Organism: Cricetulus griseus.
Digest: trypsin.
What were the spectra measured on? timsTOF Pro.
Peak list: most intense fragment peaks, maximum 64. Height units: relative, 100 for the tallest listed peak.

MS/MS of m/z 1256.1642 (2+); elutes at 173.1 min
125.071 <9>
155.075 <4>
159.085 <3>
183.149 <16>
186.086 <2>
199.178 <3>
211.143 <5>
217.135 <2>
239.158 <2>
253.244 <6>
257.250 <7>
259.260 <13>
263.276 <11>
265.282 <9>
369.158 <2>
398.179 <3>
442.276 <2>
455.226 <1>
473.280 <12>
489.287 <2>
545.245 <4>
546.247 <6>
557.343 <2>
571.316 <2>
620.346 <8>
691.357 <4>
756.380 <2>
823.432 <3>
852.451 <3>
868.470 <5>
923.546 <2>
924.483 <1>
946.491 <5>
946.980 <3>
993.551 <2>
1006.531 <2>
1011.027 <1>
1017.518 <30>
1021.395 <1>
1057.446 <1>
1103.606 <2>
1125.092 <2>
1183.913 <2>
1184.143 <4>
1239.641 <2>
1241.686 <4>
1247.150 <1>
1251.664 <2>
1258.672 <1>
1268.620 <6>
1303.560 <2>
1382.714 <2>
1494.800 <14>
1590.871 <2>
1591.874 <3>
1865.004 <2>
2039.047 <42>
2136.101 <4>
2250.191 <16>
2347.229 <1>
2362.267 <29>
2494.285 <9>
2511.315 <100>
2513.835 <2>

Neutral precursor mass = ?
The value is 2510.314 Da, the product of (m/z − 1.00728) and 2.

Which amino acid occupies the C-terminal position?
Methionine, M.

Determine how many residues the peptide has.
It contains 19 residues.

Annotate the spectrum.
{"y4": 473.28, "y5": 620.35, "y8": 1017.52, "b1": 442.28, "b2": 571.32, "b9": 1268.62, "b10^2": 691.36, "b11": 1494.80, "b12": 1591.87, "b14^2": 946.49, "b15": 2039.05, "b16": 2136.10, "b17^2": 1125.09, "b18": 2362.27, "b15-18^2": 1011.03, "precursor-18^2": 1247.15, "precursor": 2511.32, "internal PWN": 398.18}

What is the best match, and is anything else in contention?
[TMTpro]-HEPVGVC[Carbamidomethyl]GQIIPWNFPLLM - firm, 99%